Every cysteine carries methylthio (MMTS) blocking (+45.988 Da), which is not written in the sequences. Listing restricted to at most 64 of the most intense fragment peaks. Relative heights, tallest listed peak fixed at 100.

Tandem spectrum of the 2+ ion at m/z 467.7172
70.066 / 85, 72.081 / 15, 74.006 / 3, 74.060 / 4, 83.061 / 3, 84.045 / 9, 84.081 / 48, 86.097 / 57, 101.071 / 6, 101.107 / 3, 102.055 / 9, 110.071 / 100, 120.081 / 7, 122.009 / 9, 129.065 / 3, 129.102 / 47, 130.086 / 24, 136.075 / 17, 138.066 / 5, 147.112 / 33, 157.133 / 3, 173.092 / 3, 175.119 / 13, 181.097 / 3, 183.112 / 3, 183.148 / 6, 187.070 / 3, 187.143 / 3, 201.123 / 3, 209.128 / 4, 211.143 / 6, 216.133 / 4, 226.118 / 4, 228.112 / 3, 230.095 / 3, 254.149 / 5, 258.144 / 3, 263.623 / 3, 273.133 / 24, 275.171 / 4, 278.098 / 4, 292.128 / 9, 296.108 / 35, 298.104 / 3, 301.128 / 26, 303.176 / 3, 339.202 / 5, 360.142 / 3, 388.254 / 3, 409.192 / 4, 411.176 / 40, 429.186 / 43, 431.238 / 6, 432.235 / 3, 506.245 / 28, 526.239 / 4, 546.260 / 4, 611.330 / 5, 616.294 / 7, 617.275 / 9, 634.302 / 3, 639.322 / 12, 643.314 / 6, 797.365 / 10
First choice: HYQPLCK
Certainty: confident
Modified residues: only the fixed ones; Formula: C41H63N11O10S2; Theoretical neutral mass: 933.4201 Da; Precursor error: -0.2 ppm; Intensity explained: 83%; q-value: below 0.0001; Protein's organism: Saccharomyces cerevisiae
Labelled peaks: y1 (147.11), y2 (296.11), y3 (409.19), y4 (506.25), y5 (634.30), y6 (797.37), b2 (301.13), b3 (429.19), b4 (526.24), b4 2+ (263.62), b5 (639.32), y1-H2O (129.10), y1-NH3 (130.09), y2-H2O (278.10), y5-NH3 (617.28), b3-H2O (411.18), a2 (273.13), a5 (611.33), PL-CO internal (183.15), PL internal (211.14), QP internal (226.12), YQ internal (292.13), QPL internal (339.20), PLC internal (360.14), Imm-P (70.07), Imm-Q-NH3 (84.05), Imm-K-NH3 (84.08), Imm-L/I (86.10), Imm-Q (101.07), Imm-K (101.11), Imm-H (110.07), Imm-Y (136.08)

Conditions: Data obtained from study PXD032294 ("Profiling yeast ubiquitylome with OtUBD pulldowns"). Sample species: Saccharomyces cerevisiae. The sample: material: whole cell lysate, affinity pulldown eluate; medium: YPD; time: mid-exponential phase. The digest was prepared with trypsin. The experiment used Q Exactive as its mass spectrometer.